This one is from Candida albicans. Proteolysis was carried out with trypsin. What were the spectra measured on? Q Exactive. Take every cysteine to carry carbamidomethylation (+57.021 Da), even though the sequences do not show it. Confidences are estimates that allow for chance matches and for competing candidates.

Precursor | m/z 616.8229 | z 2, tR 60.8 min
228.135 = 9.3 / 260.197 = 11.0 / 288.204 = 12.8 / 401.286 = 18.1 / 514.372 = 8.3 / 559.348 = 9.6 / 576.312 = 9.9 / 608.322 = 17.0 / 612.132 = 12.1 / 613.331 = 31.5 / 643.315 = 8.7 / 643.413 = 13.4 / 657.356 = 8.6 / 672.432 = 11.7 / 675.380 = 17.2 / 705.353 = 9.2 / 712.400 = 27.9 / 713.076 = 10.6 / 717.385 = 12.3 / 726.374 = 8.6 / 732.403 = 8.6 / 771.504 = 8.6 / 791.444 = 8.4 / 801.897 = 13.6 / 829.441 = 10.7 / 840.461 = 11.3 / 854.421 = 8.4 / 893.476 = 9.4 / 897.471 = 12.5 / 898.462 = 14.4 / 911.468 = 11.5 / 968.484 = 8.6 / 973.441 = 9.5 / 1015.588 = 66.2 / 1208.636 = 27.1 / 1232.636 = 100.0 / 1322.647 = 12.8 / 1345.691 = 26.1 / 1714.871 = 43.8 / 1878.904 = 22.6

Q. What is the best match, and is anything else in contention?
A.
* CGPM(ox)VLDALLK, very high

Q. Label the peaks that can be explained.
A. y2 (260.197); y5 (559.348); y6 (672.432); y7 (771.504); y9 (1015.588); b9 (973.441); parent (1232.636)